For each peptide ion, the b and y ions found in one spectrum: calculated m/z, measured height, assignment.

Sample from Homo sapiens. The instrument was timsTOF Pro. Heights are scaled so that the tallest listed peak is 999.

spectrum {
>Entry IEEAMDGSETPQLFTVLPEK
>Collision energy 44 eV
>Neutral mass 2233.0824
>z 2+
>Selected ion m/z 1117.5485
Product m/z	RelativeIntensity	annotation
276.155	697	y2
373.208	677	y3
443.214	375	b4
486.292	644	y4
574.254	570	b5
686.408	999	y6
689.281	154	b6
833.477	530	y7
962.377	537	b9
1063.425	503	b10
1171.672	597	y10
1272.720	369	y11
1401.762	375	y12
}

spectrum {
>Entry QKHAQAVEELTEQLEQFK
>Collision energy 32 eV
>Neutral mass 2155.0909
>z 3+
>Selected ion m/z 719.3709
Product m/z	RelativeIntensity	annotation
382.214	999	b7 2+
422.240	325	y3
465.257	198	b4
511.257	310	b9 2+
511.761	458	y8 2+
551.282	281	y4
567.799	519	b10 2+
568.303	166	y9 2+
618.323	289	b11 2+
664.353	130	b6
697.346	353	y11 2+
746.873	562	b13 2+
763.421	317	b7
792.425	408	y6
892.464	350	b8
921.468	195	y7
931.966	252	b16 2+
1021.506	144	b9
1022.515	209	y8
1134.590	263	b10
1135.599	198	y9
}

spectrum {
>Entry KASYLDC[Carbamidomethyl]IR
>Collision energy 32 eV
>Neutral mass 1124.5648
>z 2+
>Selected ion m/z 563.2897
Product m/z	RelativeIntensity	annotation
200.139	134	b2
287.171	123	b3
288.203	250	y2
448.234	684	y3
450.235	34	b4
563.261	654	y4
563.319	28	b5
676.345	755	y5
678.346	67	b6
838.376	73	b7
839.408	660	y6
926.440	999	y7
951.460	112	b8
997.477	908	y8
}

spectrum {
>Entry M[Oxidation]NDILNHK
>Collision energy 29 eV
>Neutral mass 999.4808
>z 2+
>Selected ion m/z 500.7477
Product m/z	RelativeIntensity	annotation
284.172	693	y2
377.113	999	b3
398.215	587	y3
511.299	293	y4
624.383	918	y5
717.324	250	b6
739.410	400	y6
853.453	269	y7
}

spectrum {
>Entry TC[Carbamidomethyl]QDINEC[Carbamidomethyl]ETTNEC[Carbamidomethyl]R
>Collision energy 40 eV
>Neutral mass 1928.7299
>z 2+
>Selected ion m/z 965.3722
Product m/z	RelativeIntensity	annotation
262.086	999	b2
335.150	948	y2
390.144	487	b3
464.192	367	y3
505.171	785	b4
618.255	589	b5
679.283	700	y5
732.298	615	b6
780.331	640	y6
861.341	495	b7
909.373	563	y7
1069.404	658	y8
1198.446	495	y9
1251.462	324	b10
1312.489	248	y10
}

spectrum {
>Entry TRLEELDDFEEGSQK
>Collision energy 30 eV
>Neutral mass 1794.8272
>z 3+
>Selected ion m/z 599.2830
Product m/z	RelativeIntensity	annotation
371.240	999	b3
486.735	708	b8 2+
548.267	272	y5
629.325	740	b5
677.310	911	y6
824.378	63	y7
857.436	278	b7
939.405	461	y8
972.463	417	b8
1119.532	512	b9
}

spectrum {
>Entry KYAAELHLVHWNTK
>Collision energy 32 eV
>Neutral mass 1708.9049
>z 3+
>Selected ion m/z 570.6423
Product m/z	RelativeIntensity	annotation
248.160	215	y2
292.166	432	b2
362.203	287	y3
363.203	280	b3
407.216	260	b7 2+
434.240	194	b4
449.251	335	y7 2+
463.758	321	b8 2+
513.293	131	b9 2+
517.780	262	y8 2+
548.283	362	y4
563.282	165	b5
574.322	468	y9 2+
581.822	366	b10 2+
638.844	228	y10 2+
674.362	310	y11 2+
674.862	725	b11 2+
676.366	151	b6
685.342	999	y5
709.881	610	y12 2+
731.883	249	b12 2+
782.407	258	b13 2+
784.410	547	y6
791.412	606	y13 2+
813.425	269	b7
897.494	479	y7
926.509	124	b8
1025.578	154	b9
1034.553	260	y8
1147.637	124	y9
1162.637	215	b10
1276.680	242	y10
1347.717	45	y11
1348.716	90	b11
}

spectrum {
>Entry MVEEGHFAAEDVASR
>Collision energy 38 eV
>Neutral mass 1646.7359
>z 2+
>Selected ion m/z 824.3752
Product m/z	RelativeIntensity	annotation
333.188	881	y3
432.257	863	y4
489.201	681	b4
547.283	599	y5
676.326	599	y6
683.282	708	b6
747.363	999	y7
818.400	908	y8
830.350	500	b7
901.387	663	b8
965.469	409	y9
972.424	281	b9
1159.549	345	y11
1315.562	418	b12
}

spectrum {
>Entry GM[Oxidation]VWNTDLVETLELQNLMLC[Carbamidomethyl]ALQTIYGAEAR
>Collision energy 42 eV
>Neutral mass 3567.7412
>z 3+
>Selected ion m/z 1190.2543
Product m/z	RelativeIntensity	annotation
503.257	683	y5
604.255	77	b5
705.302	307	b6
779.405	999	y7
880.452	111	y8
933.413	615	b8
1008.511	862	y9
1121.595	555	y10
}

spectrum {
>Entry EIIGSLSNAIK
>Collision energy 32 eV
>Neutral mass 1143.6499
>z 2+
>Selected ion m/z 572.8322
Product m/z	RelativeIntensity	annotation
243.134	276	b2
260.197	136	y2
331.234	221	y3
445.277	191	y4
532.309	387	y5
645.393	159	y6
732.425	130	y7
789.446	999	y8
902.531	429	y9
998.552	221	b10
}

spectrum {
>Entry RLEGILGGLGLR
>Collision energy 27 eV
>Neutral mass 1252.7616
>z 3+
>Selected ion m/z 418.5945
Product m/z	RelativeIntensity	annotation
270.192	162	b2
345.224	291	y3
399.235	143	b3
456.257	428	b4
458.309	176	y4
515.330	182	y5
569.341	590	b5
572.352	999	y6
682.425	317	b6
685.436	176	y7
739.446	182	b7
796.468	115	b8
}